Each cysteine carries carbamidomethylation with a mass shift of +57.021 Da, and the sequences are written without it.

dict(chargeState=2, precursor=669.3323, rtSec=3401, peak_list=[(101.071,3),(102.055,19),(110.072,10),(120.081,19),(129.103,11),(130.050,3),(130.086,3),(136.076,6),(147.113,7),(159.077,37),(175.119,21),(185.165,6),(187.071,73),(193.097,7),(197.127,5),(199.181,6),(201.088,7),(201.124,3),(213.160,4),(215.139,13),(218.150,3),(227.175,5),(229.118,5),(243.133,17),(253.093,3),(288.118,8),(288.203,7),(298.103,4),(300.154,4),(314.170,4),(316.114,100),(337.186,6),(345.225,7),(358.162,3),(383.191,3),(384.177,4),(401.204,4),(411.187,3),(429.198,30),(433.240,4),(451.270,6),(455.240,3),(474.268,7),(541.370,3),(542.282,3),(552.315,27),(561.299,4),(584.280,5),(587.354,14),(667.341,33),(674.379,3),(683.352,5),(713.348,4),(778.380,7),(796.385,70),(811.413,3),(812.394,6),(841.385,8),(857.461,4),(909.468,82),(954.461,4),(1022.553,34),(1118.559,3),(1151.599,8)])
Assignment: DAELLEDTYLR
Match confidence: 99%
Modifications: none
Formula: C58H92N14O22
Precursor error: -0.8 ppm
Backbone bonds with an ion: 9 of 10
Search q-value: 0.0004
Observed mass: 1336.650 Da
Ions assigned: 175.12: y1, 288.20: y2, 451.27: y3, 552.32: y4, 667.34: y5, 796.39: y6, 909.47: y7, 455.24: y7^2+, 1022.55: y8, 1151.60: y9, 187.07: b2, 316.11: b3, 429.20: b4, 542.28: b5, 778.38: y6-H2O, 298.10: b3-H2O, 411.19: b4-H2O, 159.08: a2, 288.12: a3, 401.20: a4, 199.18: internal-LL-CO, 201.09: internal-AE, 215.14: internal-EL-CO, 227.18: internal-LL, 243.13: internal-EL, 314.17: internal-AEL, 358.16: internal-LED, 102.06: imm E, 136.08: imm Y

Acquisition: The sample originates from Psylliodes chrysocephalus. Recorded for this sample: material: whole body, adult females (pool of 4). Proteins were proteolysed with trypsin. Precursors were fragmented using HCD; instrument: Q Exactive.